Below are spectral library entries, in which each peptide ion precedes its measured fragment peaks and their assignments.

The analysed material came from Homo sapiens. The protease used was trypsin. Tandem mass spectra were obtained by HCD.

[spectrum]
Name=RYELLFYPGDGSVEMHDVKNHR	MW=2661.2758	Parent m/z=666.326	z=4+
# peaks
102.055 [6] [immonium E]
110.071 [11] [immonium H]
119.049 [6]
120.081 [62] [immonium F]
129.102 [15]
136.075 [100] [immonium Y]
147.113 [4]
155.081 [6] [internal PG]
157.097 [5]
175.119 [21] [y1]
177.102 [35]
180.101 [6]
185.092 [4]
185.164 [14]
205.097 [21]
213.159 [8]
237.122 [11]
270.108 [10] [internal PGD]
288.203 [4]
312.179 [5] [y2]
335.147 [7]
357.141 [10]
421.188 [4]
426.217 [6] [y3]
448.233 [6]
453.237 [4] [y7++]
513.203 [5]
518.760 [4] [y8++]
548.298 [4]
554.327 [6]
559.929 [45] [y15+++]
562.299 [10] [b4]
577.276 [9]
583.280 [5] [y9++]
637.663 [6]
642.270 [4]
647.381 [4]
653.383 [10] [y5]
675.381 [35] [b5]
704.840 [19] [y12++]
706.321 [13]
707.312 [4]
762.352 [11] [y13++]
763.817 [4]
768.413 [9] [y6]
790.863 [30] [y14++]
794.452 [15] [a6]
821.443 [28]
822.449 [75] [b6]
830.380 [7] [y15-H2O++]
839.389 [67] [y15++]
853.382 [13]
858.401 [6]
866.920 [5]
905.469 [9] [y7]
907.463 [5]
920.923 [5] [y16++]
940.418 [9]
957.519 [18] [a7]
985.513 [27] [b7]
997.438 [23]
1036.509 [7] [y8]
1126.483 [10]
1165.551 [6] [y9]
Est. probability: 0.99

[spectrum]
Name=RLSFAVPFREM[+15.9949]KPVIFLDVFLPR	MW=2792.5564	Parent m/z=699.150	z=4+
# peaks
101.072 [5]
102.056 [12] [immonium E]
110.071 [7]
120.081 [100] [immonium F]
129.102 [36]
130.086 [5]
136.075 [32]
141.102 [4]
143.118 [13] [internal AV-CO]
147.113 [13]
159.090 [6]
169.133 [11] [internal VP-CO]
171.112 [5] [internal AV]
173.128 [4] [internal LS-CO]
175.119 [18] [y1]
181.060 [4]
187.145 [5]
197.128 [4] [internal VP]
199.181 [7]
200.139 [4]
201.123 [14] [internal LS]
214.155 [13]
216.097 [4]
225.042 [4]
227.103 [5]
227.176 [7]
229.119 [7] [internal LD]
233.165 [17] [internal IF-CO]
239.095 [6]
240.134 [5]
255.144 [12] [y2-NH3]
261.159 [4] [internal IF]
272.172 [11] [y2]
277.119 [4]
277.217 [5]
294.242 [7]
345.274 [5]
352.204 [5]
370.254 [4]
385.255 [4] [y3]
447.261 [5]
532.319 [13] [y4]
540.312 [4]
549.641 [5]
575.334 [5] [b5]
576.310 [6]
594.309 [4]
631.386 [20] [y5]
663.368 [4]
674.398 [5] [b6]
676.370 [4]
739.892 [4] [b12++]
746.416 [24] [y6]
792.449 [4]
837.954 [4] [b14++]
859.500 [13] [y7]
929.508 [4] [y15-H2O++]
1006.565 [13] [y8]
1017.560 [5]
1050.585 [5]
1170.639 [5]
1479.795 [4]
1897.967 [4]
2752.781 [4]
Est. probability: 0.99

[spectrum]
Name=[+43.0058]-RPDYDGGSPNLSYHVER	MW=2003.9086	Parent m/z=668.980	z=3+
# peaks
110.072 [9] [immonium H]
136.076 [12] [immonium Y]
175.120 [19] [y1]
184.109 [6] [internal PN-CO]
200.115 [26] [b1]
212.104 [32] [internal PN]
270.650 [21] [y4++]
304.163 [11] [y2]
308.108 [5]
325.189 [6] [internal PNL]
345.648 [5] [b5++]
352.182 [14] [y5++]
374.159 [10] [b6++]
395.698 [14] [y6++]
402.669 [5] [b7++]
403.232 [19] [y3]
412.197 [9] [b3]
427.248 [6]
432.188 [5]
437.180 [5] [b8-H2O++]
446.186 [5] [b8++]
452.240 [15] [y7++]
455.243 [17]
485.708 [3] [b9-H2O++]
492.236 [4]
509.261 [4] [y8++]
540.292 [40] [y4]
542.729 [6] [b10-H2O++]
548.784 [4] [y9-H2O++]
549.275 [13] [y9-NH3++]
557.789 [91] [y9++]
575.261 [6] [b4]
601.305 [9] [y10++]
608.277 [9] [b11++]
626.427 [11]
648.641 [4]
652.407 [4]
654.646 [20]
654.980 [26]
657.303 [9]
658.329 [6] [y12++]
662.978 [15] [precursor-H2O+++]
663.307 [55] [precursor-NH3+++]
690.288 [18] [b5]
703.357 [42] [y5]
747.311 [6] [b6]
790.390 [88] [y6]
801.857 [5] [b14++]
804.333 [30] [b7]
848.360 [9]
863.371 [13] [a8]
873.356 [17] [b8-H2O]
874.347 [12]
891.366 [100] [b8]
903.475 [29] [y7]
903.918 [5]
1017.518 [21] [y8]
1028.488 [11]
1085.438 [5] [b10-NH3]
1097.546 [4] [y9-NH3]
1102.462 [34] [b10]
1114.571 [26] [y9]
1284.568 [3] [b12-H2O]
1302.580 [4] [b12]
Est. probability: 0.99

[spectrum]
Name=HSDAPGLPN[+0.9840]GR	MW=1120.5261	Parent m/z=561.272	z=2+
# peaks
100.077 [4]
101.071 [4]
102.056 [20]
110.072 [100] [immonium H]
120.081 [4]
129.103 [6]
130.087 [5]
131.119 [14]
136.076 [7]
137.116 [4]
145.925 [4]
147.114 [4]
155.082 [5]
171.112 [4]
175.120 [5] [y1]
179.869 [4]
181.140 [6]
185.128 [13]
199.109 [5]
223.156 [6]
225.099 [28] [b2]
225.122 [5]
227.101 [5]
232.141 [28] [y2]
242.151 [16]
276.102 [14]
281.623 [5]
303.184 [4]
329.996 [4]
340.126 [5] [b3]
348.145 [4]
386.687 [14]
411.162 [4] [b4]
433.245 [5]
436.185 [5]
444.219 [5] [y4]
451.720 [6]
454.752 [5]
463.888 [4]
470.780 [4]
484.295 [13]
493.214 [6]
510.773 [4]
526.257 [4]
528.259 [5]
543.351 [5]
552.263 [7] [precursor-H2O++]
552.771 [13]
582.315 [14]
614.337 [4] [y6]
652.306 [5]
662.315 [47]
694.353 [7] [y7-NH3]
711.381 [15] [y7]
713.363 [6]
773.336 [7]
782.413 [15] [y8]
784.399 [5]
790.373 [14]
793.376 [4]
798.387 [4]
897.429 [6] [y9]
984.468 [14] [y10]
985.496 [5]
Est. probability: 0.99